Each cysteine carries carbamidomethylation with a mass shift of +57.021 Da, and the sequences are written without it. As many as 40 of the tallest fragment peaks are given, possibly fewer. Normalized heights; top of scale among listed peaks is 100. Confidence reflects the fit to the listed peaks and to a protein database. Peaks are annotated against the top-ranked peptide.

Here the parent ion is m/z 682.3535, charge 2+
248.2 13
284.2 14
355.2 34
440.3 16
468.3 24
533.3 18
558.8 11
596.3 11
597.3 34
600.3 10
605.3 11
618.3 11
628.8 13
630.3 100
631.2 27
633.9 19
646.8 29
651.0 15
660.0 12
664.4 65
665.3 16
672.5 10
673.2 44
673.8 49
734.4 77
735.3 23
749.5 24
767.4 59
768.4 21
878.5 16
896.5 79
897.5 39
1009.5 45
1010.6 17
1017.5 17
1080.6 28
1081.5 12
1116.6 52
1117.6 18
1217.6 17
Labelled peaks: 248.2 y2 | 533.3 y4 | 630.3 y5 | 767.4 y6 | 896.5 y7 | 1009.5 y8 | 1080.6 y9 | 605.3 y10 2+ | 633.9 y11 2+ | 284.2 b3 | 355.2 b4 | 468.3 b5 | 597.3 b6 | 734.4 b7 | 1017.5 b9 | 1116.6 b10 | 558.8 b10 2+ | 1217.6 b11 | 749.5 y6-H2O | 878.5 y7-H2O | 596.3 y10-H2O 2+ | 440.3 a5 | 673.2 p-H2O 2+ | 631.2 y5 isotope | 735.3 b7 isotope | 768.4 y6 isotope | 897.5 y7 isotope | 1010.6 y8 isotope | 1081.5 y9 isotope | 1117.6 b10 isotope
Best match: PGEAIEHPWVTK 99%
Modifications: none | Molecular formula: C63H94N16O18 | Calculated mass: 1362.6932 Da | Error: -0.6 ppm | Cleavages seen: 11 of 11 | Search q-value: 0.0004 | Species: Escherichia coli | Precursor neutral mass: 1362.692 Da

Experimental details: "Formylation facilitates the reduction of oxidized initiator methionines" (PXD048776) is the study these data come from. The sample was taken from Escherichia coli. Experimental condition: method: C18 nanoLC, Orbitrap Fusion Lumos, positive mode, DDA CID. Peptides were produced with trypsin as the protease. Spectra were acquired by CID fragmentation. MS2 resolution: low (0.5 m/z tolerance).